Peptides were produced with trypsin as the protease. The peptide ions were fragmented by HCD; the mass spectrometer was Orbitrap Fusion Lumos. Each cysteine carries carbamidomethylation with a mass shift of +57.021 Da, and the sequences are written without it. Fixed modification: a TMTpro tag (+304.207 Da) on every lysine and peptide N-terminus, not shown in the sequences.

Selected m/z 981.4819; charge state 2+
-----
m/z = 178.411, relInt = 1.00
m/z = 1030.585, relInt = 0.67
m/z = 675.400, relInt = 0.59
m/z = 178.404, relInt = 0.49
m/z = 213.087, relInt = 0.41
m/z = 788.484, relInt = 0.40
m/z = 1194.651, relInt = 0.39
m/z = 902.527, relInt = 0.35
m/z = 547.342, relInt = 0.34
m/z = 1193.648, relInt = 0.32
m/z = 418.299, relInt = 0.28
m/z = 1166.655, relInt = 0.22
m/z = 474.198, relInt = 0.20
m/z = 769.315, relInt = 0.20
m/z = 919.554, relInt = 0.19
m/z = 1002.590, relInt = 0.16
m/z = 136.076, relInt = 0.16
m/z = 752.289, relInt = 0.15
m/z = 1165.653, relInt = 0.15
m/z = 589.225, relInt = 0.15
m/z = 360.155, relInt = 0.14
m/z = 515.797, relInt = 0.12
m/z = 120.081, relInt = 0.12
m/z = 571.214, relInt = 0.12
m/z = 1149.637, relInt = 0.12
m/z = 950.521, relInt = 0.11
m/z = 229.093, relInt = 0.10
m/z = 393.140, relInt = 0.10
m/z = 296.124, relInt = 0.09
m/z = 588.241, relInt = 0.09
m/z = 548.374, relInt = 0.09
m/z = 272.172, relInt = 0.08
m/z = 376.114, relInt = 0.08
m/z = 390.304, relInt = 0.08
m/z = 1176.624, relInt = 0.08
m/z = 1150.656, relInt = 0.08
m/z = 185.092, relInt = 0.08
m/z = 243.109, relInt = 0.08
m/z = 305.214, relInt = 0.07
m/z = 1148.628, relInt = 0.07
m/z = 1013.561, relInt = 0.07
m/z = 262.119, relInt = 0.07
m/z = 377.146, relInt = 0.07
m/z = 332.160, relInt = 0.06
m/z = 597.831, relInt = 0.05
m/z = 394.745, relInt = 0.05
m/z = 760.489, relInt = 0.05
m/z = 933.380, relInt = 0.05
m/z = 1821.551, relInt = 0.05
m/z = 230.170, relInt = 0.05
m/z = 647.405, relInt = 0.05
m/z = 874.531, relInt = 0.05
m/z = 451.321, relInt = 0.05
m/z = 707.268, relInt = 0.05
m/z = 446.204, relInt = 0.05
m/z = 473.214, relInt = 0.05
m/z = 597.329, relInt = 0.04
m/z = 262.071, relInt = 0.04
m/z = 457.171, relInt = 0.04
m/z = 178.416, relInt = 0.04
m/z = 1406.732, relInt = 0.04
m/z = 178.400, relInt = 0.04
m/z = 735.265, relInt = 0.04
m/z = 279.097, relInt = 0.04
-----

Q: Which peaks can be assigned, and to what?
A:
| m/z | ion |
|---|---|
| 296.12 | y2 |
| 769.32 | y6 |
| 418.30 | b1 |
| 547.34 | b2 |
| 675.40 | b3 |
| 788.48 | b4 |
| 902.53 | b5 |
| 1030.59 | b6 |
| 1193.65 | b7 |
| 279.10 | y2-NH3 |
| 393.14 | y3-NH3 |
| 752.29 | y6-NH3 |
| 1013.56 | b6-NH3 |
| 1176.62 | b7-NH3 |
| 390.30 | a1 |
| 647.41 | a3 |
| 760.49 | a4 |
| 874.53 | a5 |
| 1002.59 | a6 |
| 1165.65 | a7 |
| 185.09 | internal PD-CO |
| 213.09 | internal PD |
| 229.09 | internal NN |
| 243.11 | internal NQ |
| 262.12 | internal FN |
| 360.16 | internal PDF |
| 377.15 | internal DFN |
| 474.20 | internal PDFN |
| 588.24 | internal PDFNN |
| 120.08 | immonium F |
| 136.08 | immonium Y |
| 305.21 | tag ion |
| 1166.66 | a7 M+1 |
| 1194.65 | b7 M+1 |

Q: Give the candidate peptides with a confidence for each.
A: LEQLNQYPDFNNY, near certain, 99%

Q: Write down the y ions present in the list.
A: y2 and y6.